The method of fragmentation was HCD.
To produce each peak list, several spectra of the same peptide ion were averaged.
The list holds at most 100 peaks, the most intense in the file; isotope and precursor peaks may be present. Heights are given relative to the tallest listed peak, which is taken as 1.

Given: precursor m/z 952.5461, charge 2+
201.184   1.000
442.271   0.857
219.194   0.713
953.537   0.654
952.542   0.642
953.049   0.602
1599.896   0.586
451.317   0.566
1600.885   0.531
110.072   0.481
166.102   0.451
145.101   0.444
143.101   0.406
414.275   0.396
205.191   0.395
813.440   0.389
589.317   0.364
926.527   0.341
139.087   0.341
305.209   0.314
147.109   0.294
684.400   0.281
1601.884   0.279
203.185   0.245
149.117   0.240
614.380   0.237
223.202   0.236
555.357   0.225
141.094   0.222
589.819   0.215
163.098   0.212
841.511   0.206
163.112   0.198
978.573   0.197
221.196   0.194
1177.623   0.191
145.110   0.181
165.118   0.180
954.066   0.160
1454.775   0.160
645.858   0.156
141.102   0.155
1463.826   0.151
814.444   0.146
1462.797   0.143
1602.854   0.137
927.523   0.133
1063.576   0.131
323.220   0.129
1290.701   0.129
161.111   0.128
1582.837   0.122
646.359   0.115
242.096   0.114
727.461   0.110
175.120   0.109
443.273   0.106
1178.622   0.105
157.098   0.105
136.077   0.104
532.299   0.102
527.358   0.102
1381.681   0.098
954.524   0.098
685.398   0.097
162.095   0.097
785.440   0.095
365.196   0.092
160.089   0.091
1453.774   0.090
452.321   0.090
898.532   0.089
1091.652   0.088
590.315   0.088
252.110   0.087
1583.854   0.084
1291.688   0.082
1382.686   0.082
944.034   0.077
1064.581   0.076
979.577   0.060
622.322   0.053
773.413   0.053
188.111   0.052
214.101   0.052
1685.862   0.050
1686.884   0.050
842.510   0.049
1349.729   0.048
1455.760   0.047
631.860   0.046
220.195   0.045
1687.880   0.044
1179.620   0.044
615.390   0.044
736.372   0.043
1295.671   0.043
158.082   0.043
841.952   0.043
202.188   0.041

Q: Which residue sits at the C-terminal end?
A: Lysine, written K.

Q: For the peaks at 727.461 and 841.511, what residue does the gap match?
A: Gap: 114.050 | Match: asparagine (N) | Residue mass: 114.043

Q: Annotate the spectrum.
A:
451.317,y1 +K(+304.21)
614.380,y2 +Y
727.461,y3 +L
841.511,y4 +N
978.573,y5 +H
1091.652,y6 +L
1349.729,y8 +EE
1462.797,y9 +L
442.271,b1 +(+304.21)-H
555.357,b2 +L
684.400,b3 +E
813.440,b4 +E
926.527,b5 +L
1063.576,b6 +H
532.299,b6^2
1177.623,b7 +N
589.317,b7^2
1290.701,b8 +L
645.858,b8^2
1453.774,b9 +Y
414.275,a1
527.358,a2
785.440,a4
898.532,a5
944.034,precursor-17^2
952.542,precursor^2
365.196,LHN internal
110.072,immonium H
136.077,immonium Y
305.209,whole tag
443.273,b1 M+1
452.321,y1 M+1
589.819,b7^2 M+1
590.315,b7^2 M+2
615.390,y2 M+1
646.359,b8^2 M+1
685.398,b3 M+1
814.444,b4 M+1
842.510,y4 M+1
927.523,b5 M+1
953.049,precursor^2 M+1
953.537,precursor^2 M+2
979.577,y5 M+1
1064.581,b6 M+1
1178.622,b7 M+1
1179.620,b7 M+2
1291.688,b8 M+1

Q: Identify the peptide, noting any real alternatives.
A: (+304.21)-HLEELHNLYK(+304.21)
Confidence: near certain
Lower-ranked matches: none in contention

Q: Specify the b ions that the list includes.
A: b1, b2, b3, b4, b5, b6, b7, b8 and b9.

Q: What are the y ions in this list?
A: y1, y2, y3, y4, y5, y6, y8 and y9.

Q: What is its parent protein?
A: Ribonuclease R (rnr, P21499), residues 406 to 415.